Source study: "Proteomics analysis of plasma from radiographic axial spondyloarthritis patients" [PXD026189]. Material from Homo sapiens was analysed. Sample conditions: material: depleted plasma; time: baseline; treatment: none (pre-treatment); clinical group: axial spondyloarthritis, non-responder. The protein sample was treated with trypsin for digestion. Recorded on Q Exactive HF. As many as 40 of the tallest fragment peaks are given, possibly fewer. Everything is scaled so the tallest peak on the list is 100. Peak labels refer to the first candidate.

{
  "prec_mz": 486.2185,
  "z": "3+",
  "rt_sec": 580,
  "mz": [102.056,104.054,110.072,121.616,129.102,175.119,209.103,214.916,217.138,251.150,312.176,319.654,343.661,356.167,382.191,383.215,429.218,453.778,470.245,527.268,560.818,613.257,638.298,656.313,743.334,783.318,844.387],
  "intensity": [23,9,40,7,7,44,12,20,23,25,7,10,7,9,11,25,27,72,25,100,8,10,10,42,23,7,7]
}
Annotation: 175.119 (y1) | 312.176 (y2) | 383.215 (y3) | 470.245 (y4) | 527.268 (y5) | 656.313 (y6) | 743.334 (y7) | 844.387 (y8) | 382.191 (b3) | 613.257 (b5) | 638.298 (y6-18) | 319.654 (y6-18^2) | 783.318 (b7-18) | 217.138 (a2) | 209.103 (HA internal) | 251.150 (LH internal) | 102.056 (immonium E) | 104.054 (immonium M) | 110.072 (immonium H)
Match: MLHAC[Carbamidomethyl]TSEGSAHR
P(correct): 0.99
Formula: C57H93N21O20S2; Error: -0.7 ppm; Matched intensity: 74%; Bond coverage: 9 of 12; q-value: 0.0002; Protein: Hepatocyte growth factor activator serine protease (HGFAC, Q04756); Residues: 118-130; Organism: Homo sapiens; Order not fixed by the main ion series: M1-H3, A4-C5